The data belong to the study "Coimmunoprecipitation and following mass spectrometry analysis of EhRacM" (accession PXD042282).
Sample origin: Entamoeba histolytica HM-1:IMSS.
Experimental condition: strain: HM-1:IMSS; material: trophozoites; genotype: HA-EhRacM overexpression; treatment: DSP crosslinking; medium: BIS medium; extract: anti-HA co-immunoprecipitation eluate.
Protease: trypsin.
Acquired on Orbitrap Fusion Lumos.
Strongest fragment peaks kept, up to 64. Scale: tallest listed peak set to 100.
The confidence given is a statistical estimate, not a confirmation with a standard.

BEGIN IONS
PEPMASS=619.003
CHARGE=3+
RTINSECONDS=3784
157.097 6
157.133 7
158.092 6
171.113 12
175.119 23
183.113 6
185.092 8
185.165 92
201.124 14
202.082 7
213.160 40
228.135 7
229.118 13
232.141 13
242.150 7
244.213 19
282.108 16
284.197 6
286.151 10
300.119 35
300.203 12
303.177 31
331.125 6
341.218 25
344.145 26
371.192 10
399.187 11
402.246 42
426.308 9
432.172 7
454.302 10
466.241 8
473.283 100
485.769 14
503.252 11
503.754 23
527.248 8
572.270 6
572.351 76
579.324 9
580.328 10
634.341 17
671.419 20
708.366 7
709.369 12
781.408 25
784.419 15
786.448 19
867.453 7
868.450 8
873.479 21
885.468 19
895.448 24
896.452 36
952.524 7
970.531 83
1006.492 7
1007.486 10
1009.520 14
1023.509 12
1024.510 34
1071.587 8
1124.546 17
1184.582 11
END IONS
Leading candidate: VIAGISNETPSDVVAVAGR (prob. 99%)
Molecular formula: C79H135N23O28 | Calculated monoisotopic mass: 1853.9847 Da | Matched intensity: 69% | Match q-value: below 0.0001 | Protein's organism: Entamoeba histolytica | Precursor neutral mass: 1853.987 Da | Order taken from the database: V1-I2, S6-E8
Peak assignments: 473.283 y5, 185.165 a2, 970.531 y10, 572.351 y6, 402.246 y4, 213.160 b2, 300.119 PSD internal, 303.177 y3, 341.218 b4, 175.119 y1, 873.479 y9, 671.419 y7, 885.468 b9, 786.448 y8, 282.108 PSD-H2O internal, 784.419 b8, 485.769 y10²⁺, 201.124 IS internal, 232.141 y2, 171.113 GI internal, 399.187 PSDV internal, 1184.582 b12, 454.302 b5, 286.151 y3-NH3, 426.308 a5, 185.092 PS internal, 1071.587 y11, 868.450 b9-H2O+i, 242.150 IAG internal, 228.135 VAG internal, 867.453 b9-H2O, 202.082 SN internal, 952.524 y10-H2O, 432.172 SNET internal, 331.125 SNE internal, 183.113 IS-H2O internal, 157.097 PS-CO internal, 158.092 y1-NH3, 284.197 b3